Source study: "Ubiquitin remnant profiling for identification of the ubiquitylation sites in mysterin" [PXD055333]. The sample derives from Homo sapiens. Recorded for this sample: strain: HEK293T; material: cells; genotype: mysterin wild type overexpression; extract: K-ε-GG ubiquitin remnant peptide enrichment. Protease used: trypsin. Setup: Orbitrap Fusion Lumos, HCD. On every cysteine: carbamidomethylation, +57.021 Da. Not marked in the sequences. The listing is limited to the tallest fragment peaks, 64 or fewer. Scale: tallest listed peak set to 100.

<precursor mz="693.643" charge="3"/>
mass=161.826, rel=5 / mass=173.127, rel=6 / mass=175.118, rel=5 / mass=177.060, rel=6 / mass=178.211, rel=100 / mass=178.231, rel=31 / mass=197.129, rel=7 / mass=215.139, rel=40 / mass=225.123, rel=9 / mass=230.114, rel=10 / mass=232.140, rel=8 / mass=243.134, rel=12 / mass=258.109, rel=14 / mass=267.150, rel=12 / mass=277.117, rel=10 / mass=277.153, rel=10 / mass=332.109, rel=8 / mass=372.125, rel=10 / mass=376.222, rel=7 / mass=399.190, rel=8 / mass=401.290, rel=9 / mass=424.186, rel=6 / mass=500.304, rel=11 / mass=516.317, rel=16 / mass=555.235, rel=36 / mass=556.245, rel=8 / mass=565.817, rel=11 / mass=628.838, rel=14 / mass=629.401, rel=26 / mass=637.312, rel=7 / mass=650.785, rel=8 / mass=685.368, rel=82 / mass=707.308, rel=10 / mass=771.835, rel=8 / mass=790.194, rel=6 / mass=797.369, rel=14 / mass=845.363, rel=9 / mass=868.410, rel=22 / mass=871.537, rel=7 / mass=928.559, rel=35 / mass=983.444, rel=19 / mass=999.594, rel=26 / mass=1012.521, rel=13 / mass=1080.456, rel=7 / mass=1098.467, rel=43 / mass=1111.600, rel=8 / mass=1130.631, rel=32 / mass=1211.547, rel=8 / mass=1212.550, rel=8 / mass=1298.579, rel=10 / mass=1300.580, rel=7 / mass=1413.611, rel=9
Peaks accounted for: y1 +R (175.118) | y2 +G (232.140) | y4 +YC (555.235) | y5 +K(+114.04) (797.369) | y5++ (399.190) | y6 +A (868.410) | y7 +D (983.444) | y8 +D (1098.467) | y9 +I (1211.547) | y10 +S (1298.579) | y11 +D (1413.611) | y11++ (707.308) | y12++ +E (771.835) | y13++ +F (845.363) | b2 +EL (243.134) | y8-H2O (1080.456) | b2-H2O (225.123) | a2 (215.139) | internal EDS (332.109) | internal FFE (424.186) | y9 M+1 (1212.550)
Likeliest peptide: ELFFEDSIDDAK(+114.04)YCGR (0.99)
Chemical formula: C90H131N23O32S | Monoisotopic mass: 2077.9051 Da | Explained intensity: 35% | Bonds covered: 13 of 15 | Protein's organism: Homo sapiens | Measured neutral mass: 2077.907 Da